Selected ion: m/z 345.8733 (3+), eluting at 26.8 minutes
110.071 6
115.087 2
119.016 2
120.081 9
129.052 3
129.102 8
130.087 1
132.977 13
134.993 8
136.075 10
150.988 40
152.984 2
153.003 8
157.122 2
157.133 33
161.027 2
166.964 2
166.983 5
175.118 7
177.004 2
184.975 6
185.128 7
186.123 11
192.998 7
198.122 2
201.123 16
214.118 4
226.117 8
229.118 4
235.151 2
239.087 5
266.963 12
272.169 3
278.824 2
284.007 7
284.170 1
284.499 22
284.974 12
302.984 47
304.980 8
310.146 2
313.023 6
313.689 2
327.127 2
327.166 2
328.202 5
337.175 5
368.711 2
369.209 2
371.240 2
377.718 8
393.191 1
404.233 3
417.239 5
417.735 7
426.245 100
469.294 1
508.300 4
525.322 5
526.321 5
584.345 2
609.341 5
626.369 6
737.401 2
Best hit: ALPQTPRPR
Probability: 99%
Modified residues: none; Molecular formula: C45H78N16O12; Theoretical neutral mass: 1034.5985 Da; Explained intensity: 42%; Bond coverage: 6 of 8; Species: Homo sapiens
Ion assignments: [(157.133, "a2"), (175.118, "y1"), (185.128, "b2"), (272.169, "y2"), (284.499, "y7+++"), (313.689, "y5++"), (327.166, "internal-PQT"), (368.711, "y6-H2O++"), (369.209, "y6-NH3++"), (377.718, "y6++"), (417.239, "y7-H2O++"), (417.735, "y7-NH3++"), (426.245, "y7++"), (508.300, "y4-NH3"), (525.322, "y4"), (609.341, "y5-NH3"), (626.369, "y5"), (737.401, "y6-NH3")]

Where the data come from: Organism: Homo sapiens. Digestion protease: trypsin. Fragmentation = HCD.